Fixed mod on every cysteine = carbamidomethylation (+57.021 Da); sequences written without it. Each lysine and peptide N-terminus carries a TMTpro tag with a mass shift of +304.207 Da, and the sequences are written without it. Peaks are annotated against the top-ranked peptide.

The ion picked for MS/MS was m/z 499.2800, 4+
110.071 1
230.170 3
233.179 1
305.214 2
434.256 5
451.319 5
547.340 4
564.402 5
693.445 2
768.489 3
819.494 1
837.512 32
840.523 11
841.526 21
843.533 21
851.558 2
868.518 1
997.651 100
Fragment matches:
* 110.071 = imm(H)
* 305.214 = whole tag
* 851.558 = b2
Peptide: KNHEEEM[Oxidation]LALR - 0.60

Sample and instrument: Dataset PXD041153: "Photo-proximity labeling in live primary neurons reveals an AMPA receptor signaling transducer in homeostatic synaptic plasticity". The biological source of the sample is Rattus norvegicus. Recorded for this sample: material: primary neurons. The protease used was trypsin. Instrument = Orbitrap Exploris 480. The software merged each recognised isotope cluster into one peak at charge 1.